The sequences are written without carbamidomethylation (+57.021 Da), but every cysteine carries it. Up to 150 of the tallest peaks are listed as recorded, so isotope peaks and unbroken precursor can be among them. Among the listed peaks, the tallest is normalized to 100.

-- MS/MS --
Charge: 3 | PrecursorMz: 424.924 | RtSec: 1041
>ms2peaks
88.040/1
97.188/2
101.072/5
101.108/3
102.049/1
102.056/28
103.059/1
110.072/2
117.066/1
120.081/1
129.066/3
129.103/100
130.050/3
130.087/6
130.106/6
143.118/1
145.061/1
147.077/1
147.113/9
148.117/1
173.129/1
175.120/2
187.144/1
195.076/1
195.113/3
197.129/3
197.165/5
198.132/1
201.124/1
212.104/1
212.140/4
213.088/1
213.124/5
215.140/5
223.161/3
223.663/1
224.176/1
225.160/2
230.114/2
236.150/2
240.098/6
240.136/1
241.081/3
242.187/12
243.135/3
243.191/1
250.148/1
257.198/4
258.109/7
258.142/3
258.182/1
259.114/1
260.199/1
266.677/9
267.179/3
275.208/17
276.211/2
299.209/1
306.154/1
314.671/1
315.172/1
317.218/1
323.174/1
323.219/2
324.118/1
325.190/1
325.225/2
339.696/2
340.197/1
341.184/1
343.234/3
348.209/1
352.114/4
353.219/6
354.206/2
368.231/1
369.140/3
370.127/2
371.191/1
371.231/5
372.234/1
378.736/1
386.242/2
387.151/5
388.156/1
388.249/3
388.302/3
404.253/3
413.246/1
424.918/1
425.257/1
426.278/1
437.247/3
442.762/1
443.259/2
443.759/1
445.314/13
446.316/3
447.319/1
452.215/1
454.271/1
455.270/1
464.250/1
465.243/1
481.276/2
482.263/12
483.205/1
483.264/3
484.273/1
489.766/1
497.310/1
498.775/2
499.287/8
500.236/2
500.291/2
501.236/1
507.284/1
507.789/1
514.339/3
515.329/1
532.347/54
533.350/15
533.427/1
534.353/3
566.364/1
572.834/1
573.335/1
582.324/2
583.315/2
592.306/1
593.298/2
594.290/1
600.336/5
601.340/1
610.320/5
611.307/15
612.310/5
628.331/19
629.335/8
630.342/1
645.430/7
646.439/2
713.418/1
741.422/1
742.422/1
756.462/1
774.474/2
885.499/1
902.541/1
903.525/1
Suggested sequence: KLEQEISGLKK (99%)
PTMs: none | Formula: C56H101N15O18 | Share of listed intensity explained: 82% | Cleavages seen: 9 of 10 | From protein: Myosin heavy chain isoform L (Mhc, A0A1B1NJ80) | Position in protein: 949-959 | Neutral mass: 1271.750 Da
Assignments: 147.113 is y(1) +K | 275.208 is y(2) +K | 445.314 is y(4) +GL | 223.161 is y(4) 2+ | 532.347 is y(5) +S | 266.677 is y(5) 2+ | 645.430 is y(6) +I | 323.219 is y(6) 2+ | 774.474 is y(7) +E | 902.541 is y(8) +Q | 572.834 is y(10) 2+ +LE | 242.187 is b(2) +KL | 371.231 is b(3) +E | 499.287 is b(4) +Q | 250.148 is b(4) 2+ | 628.331 is b(5) +E | 314.671 is b(5) 2+ | 741.422 is b(6) +I | 129.103 is y(1)-H2O | 130.087 is y(1)-NH3 | 257.198 is y(2)-H2O | 258.182 is y(2)-NH3 | 514.339 is y(5)-H2O | 756.462 is y(7)-H2O | 378.736 is y(7)-H2O 2+ | 885.499 is y(8)-NH3 | 442.762 is y(8)-H2O 2+ | 443.259 is y(8)-NH3 2+ | 507.284 is y(9)-H2O 2+ | 224.176 is b(2)-H2O | 225.160 is b(2)-NH3 | 353.219 is b(3)-H2O | 354.206 is b(3)-NH3 | 481.276 is b(4)-H2O | 482.263 is b(4)-NH3 | 610.320 is b(5)-H2O | 611.307 is b(5)-NH3 | 306.154 is b(5)-NH3 2+ | 101.108 is a(1) | 343.234 is a(3) | 600.336 is a(5) | 713.418 is a(6) | 117.066 is internal-SG-CO | 145.061 is internal-SG | 173.129 is internal-IS-CO | 201.124 is internal-IS | 215.140 is internal-LE-CO | 230.114 is internal-EQ-CO | 240.098 is internal-EQ-H2O | 243.135 is internal-LE | 258.109 is internal-EQ | 299.209 is internal-GLK | 369.140 is internal-EQE-H2O | 371.191 is internal-LEQ | 386.242 is internal-SGLK | 387.151 is internal-EQE | 500.236 is internal-LEQE | 101.072 is Q immonium | 102.056 is E immonium | 103.059 is E immonium 13C | 130.106 is y(1)-H2O 13C | 148.117 is y(1) 13C | 223.663 is y(4) 2+ 13C | 243.191 is b(2) 13C | 259.114 is internal-EQ 13C | 267.179 is y(5) 2+ 13C | 276.211 is y(2) 13C | 372.234 is b(3) 13C | 388.156 is internal-EQE 13C | 443.759 is y(8)-NH3 2+ 13C | 446.316 is y(4) 13C | 447.319 is y(4) 13C2 | 483.264 is b(4)-NH3 13C | 500.291 is b(4) 13C | 501.236 is internal-LEQE 13C | 507.789 is y(9)-H2O 2+ 13C | 533.350 is y(5) 13C | 534.353 is y(5) 13C2 | 573.335 is y(10) 2+ 13C | 601.340 is a(5) 13C | 612.310 is b(5)-NH3 13C | 629.335 is b(5) 13C | 630.342 is b(5) 13C2 | 646.439 is y(6) 13C | 742.422 is b(6) 13C

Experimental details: Enzymatic digestion was performed using trypsin. The experiment used Q Exactive HF as its mass spectrometer.